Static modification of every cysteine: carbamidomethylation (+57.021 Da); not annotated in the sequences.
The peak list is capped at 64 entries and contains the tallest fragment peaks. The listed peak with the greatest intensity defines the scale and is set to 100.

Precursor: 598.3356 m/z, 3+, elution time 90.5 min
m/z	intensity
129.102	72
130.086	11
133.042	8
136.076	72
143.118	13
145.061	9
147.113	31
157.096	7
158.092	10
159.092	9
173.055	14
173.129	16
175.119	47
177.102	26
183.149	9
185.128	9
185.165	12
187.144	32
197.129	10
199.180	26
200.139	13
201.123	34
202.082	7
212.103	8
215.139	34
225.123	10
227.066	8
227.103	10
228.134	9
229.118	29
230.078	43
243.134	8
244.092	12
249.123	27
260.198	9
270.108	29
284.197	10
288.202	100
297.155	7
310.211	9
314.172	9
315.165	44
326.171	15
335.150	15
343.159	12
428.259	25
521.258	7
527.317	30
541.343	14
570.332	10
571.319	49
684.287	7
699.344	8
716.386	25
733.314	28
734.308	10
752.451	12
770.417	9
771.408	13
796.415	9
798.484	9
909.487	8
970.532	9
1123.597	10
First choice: N(deam)GGLITLEELHQQVLK (prob. 0.75)
Observed mass: 1791.985 Da
Peak labels: 129.102 is y1-H2O+; 130.086 is y1-NH3+; 145.061 is a2+; 147.113 is y1+; 173.055 is b2+; 202.082 is a3+; 230.078 is b3+; 260.198 is y2+; 315.165 is a4+; 343.159 is b4+; 752.451 is y6+; 1123.597 is y9+

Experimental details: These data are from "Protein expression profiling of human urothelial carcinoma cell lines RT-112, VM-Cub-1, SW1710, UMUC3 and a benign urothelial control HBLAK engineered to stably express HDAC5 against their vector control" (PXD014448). Sample from Homo sapiens. Cells lysed in urea/thiourea/CHAPS buffer, proteins stacked in acrylamide gel, in-gel trypsin digestion; label-free LC-MS on Ultimate 3000 RSLC with 2 h gradient and Q Exactive Plus, data-dependent top10; MaxQuant LFQ. Conditions of this sample: strain: RT-112; material: cultured cells; genotype: HDAC5 overexpression (lentiviral); health: urothelial carcinoma; medium: DMEM GlutaMAX with 10% fetal calf serum. Digested with trypsin. Peptides were fragmented with HCD.